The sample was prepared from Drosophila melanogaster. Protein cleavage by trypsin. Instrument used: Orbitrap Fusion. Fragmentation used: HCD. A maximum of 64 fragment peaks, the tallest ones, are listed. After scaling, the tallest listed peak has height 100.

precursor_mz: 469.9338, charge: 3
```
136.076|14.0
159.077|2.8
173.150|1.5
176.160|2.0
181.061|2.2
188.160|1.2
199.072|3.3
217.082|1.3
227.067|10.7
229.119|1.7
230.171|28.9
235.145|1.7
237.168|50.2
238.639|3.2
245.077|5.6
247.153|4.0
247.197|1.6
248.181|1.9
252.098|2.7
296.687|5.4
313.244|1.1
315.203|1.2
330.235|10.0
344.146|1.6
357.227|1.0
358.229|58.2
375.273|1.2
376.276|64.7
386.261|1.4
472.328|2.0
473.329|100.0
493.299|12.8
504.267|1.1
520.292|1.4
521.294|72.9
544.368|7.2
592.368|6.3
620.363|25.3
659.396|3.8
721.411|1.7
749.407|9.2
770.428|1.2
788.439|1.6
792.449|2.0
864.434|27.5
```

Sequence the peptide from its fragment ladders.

The neutral mass calculated from the precursor m/z 469.9338 and charge 3+ is 1406.780 Da.

For the y series, read from the C-terminus and start from water plus a proton (19.018):
y1 376.276: +357.258 = K(+229.16)
y2 473.329: +97.053 = P
y3 544.368: +71.039 = A
y4 659.396: +115.028 = D
y5 788.439: +129.043 = E
Gap from the last y ion to MH+: 619.35 = residues not identified by this step

Start at 1.007 (a proton) and follow the b series from the N-terminus:
b1 358.229: +357.222 = Q with the terminal +229.16
b2 521.294: +163.065 = Y
b3 620.363: +99.069 = V
b4 749.407: +129.044 = E
b5 864.434: +115.027 = D
Final b -> MH+ less water: 525.34 = residues not identified by this step

It matches [TMT6plex]-QYVEDAPK[TMT6plex], which is 1406.781 Da by calculation.

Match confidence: 0.99
Peak assignments: 136.08 Y immonium, 217.08 internal-ED-CO, 227.07 internal-ED-H2O, 229.12 internal-VE, 230.17 whole tag, 237.17 y2++, 245.08 internal-ED, 330.24 a1, 344.15 internal-VED, 358.23 b1, 376.28 y1, 473.33 y2, 493.30 a2, 504.27 b2-NH3, 521.29 b2, 544.37 y3, 592.37 a3, 620.36 b3, 659.40 y4, 721.41 a4, 749.41 b4, 770.43 y5-H2O, 788.44 y5, 864.43 b5